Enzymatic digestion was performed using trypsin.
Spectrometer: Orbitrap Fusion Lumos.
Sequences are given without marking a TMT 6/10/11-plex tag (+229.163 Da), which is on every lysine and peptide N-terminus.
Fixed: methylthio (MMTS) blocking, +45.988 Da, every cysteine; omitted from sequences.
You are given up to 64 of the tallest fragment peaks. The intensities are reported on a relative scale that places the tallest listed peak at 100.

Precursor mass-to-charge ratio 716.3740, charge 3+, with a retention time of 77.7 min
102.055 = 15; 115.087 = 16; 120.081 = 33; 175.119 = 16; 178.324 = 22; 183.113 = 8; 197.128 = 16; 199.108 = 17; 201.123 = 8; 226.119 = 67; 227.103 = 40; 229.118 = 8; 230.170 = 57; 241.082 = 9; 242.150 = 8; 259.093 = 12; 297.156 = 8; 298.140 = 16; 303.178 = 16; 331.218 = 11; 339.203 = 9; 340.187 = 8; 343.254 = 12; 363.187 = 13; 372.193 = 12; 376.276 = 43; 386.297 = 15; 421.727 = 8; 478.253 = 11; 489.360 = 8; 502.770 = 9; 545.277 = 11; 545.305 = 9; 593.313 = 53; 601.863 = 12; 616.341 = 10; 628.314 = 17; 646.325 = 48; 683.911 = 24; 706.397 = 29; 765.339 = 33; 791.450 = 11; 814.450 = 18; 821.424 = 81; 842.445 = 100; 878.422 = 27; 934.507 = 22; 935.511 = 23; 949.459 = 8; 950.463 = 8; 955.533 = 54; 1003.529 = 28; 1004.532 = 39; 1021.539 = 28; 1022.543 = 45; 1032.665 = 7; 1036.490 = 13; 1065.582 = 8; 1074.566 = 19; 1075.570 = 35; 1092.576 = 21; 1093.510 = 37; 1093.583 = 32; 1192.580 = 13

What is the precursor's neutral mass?
The calculation (m/z − 1.00728) × 3 returns 2146.100 Da.

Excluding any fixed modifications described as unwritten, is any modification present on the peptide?
No, there is none to report.

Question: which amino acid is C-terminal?
R, arginine.

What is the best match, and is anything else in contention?
  GEETPVIVGSALCALEQR [99%]

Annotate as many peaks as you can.
102.055 immonium E
175.119 y1
230.170 intact tag
303.178 y2
545.277 b3
545.305 y4
616.341 y5
628.314 b4-H2O
646.325 b4
765.339 y6
814.450 a6
842.445 b6
878.422 y7
949.459 y8
950.463 y8 isotope
955.533 b7
1036.490 y9
1093.510 y10
1192.580 y11

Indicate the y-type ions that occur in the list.
y1, y2, y4, y5, y6, y7, y8, y9, y10 and y11.

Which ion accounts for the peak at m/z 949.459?
The identity of the m/z 949.459 peak is y8: the last 8 residues (ALCALEQR), charge 1+.

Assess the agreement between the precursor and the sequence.
Theoretical m/z 716.3728; mass error +1.7 ppm.